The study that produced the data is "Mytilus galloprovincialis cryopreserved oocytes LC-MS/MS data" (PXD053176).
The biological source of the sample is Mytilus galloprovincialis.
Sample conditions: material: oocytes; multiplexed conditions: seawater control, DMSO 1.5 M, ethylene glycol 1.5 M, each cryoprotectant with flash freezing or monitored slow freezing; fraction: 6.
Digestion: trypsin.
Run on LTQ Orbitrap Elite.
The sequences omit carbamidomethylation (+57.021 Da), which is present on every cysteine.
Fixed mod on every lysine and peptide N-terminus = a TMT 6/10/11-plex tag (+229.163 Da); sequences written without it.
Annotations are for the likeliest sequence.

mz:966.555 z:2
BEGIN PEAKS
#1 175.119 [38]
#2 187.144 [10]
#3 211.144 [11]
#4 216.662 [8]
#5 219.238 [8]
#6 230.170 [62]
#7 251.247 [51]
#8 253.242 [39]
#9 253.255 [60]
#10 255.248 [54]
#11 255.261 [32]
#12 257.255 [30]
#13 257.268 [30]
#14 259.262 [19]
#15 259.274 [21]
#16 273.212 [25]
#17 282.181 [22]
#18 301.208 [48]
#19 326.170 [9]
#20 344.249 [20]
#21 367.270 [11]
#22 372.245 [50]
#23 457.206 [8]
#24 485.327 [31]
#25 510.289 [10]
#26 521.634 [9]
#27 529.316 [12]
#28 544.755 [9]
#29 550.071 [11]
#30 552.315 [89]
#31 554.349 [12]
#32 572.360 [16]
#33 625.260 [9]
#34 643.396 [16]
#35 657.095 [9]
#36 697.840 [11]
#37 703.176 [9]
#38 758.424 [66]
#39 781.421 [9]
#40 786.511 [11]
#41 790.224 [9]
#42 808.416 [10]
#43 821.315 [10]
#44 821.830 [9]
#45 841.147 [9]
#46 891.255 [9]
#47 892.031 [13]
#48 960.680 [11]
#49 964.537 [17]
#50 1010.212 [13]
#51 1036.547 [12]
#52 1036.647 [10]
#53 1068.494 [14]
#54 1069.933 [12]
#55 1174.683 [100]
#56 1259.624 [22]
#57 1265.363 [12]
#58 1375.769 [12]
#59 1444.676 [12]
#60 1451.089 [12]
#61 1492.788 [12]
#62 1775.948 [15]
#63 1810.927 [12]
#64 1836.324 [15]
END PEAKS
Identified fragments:
1174.683  y(10)
552.315  y(4)
758.424  b(6)
230.170  tag ion
372.245  b(2)
301.208  b(1)
175.119  y(1)
485.327  b(3)
273.212  a(1)
282.181  int PLA
344.249  a(2)
964.537  y(8)
572.360  b(4)
643.396  b(5)
554.349  b(4)-H2O
326.170  int DPL
Potential peptides: {"AALSADPLALLDYTLR": "99%"}
Modified residues: only the fixed ones | Calculated monoisotopic mass: 1931.0931 Da | Bond coverage: 9 of 15 | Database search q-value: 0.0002 | Observed mass: 1931.095 Da | Order not fixed by the main ion series: P7-L8, A9-D12, Y13-L15